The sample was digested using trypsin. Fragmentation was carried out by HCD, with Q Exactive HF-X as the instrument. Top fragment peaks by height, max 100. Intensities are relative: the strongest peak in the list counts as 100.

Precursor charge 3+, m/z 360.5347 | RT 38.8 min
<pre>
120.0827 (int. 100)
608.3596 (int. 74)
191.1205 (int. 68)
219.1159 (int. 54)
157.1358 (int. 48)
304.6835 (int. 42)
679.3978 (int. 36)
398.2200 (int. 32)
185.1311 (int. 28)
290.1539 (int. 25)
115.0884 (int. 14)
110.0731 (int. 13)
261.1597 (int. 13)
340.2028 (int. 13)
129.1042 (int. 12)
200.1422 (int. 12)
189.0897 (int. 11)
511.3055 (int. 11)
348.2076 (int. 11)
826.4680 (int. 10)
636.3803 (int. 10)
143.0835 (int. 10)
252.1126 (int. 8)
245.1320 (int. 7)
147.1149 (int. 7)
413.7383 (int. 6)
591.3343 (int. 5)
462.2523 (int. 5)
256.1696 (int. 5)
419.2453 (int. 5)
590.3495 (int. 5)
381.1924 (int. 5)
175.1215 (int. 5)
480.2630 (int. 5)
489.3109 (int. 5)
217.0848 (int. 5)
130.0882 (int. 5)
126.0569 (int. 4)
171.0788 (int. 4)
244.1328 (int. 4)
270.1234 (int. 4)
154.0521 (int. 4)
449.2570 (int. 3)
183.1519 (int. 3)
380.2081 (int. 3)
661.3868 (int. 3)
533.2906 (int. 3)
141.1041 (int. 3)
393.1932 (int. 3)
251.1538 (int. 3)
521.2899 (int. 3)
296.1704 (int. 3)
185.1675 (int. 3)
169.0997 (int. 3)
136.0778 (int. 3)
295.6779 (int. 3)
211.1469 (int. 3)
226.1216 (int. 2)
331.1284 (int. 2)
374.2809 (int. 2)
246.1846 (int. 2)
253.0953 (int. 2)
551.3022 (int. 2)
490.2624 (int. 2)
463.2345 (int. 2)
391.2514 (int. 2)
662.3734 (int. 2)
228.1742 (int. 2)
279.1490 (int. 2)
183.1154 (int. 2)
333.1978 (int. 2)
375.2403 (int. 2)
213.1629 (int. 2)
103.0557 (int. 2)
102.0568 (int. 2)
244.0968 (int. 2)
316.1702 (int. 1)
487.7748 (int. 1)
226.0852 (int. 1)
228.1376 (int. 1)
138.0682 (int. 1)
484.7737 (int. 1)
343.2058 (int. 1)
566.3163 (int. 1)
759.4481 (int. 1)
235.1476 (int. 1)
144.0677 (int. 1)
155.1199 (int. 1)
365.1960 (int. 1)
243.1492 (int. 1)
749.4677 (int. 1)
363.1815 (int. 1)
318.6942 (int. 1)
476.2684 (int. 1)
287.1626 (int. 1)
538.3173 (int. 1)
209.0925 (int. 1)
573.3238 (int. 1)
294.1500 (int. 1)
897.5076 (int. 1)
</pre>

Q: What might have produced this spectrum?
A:
  SENIFDKVK (firm, 99%)

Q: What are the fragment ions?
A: 102.0568 imm E; 120.0827 imm F; 129.1042 y1-H2O+; 130.0882 y1-NH3+; 147.1149 y1+; 189.0897 a2+; 217.0848 b2+; 228.1742 y2-H2O+; 246.1846 y2+; 318.6942 y5++; 331.1284 b3+; 374.2809 y3+; 375.2403 y6++; 487.7748 y8-H2O++; 489.3109 y4+; 636.3803 y5+; 749.4677 y6+
Probably mixed in: LAAFAPLHNK (3+), giving 185.1311 b2+; 256.1696 b3+; 261.1597 y2+; 398.2200 y3+; 511.3055 y4+; 608.3596 y5+; 679.3978 y6+; 826.4680 y7+; 897.5076 y8+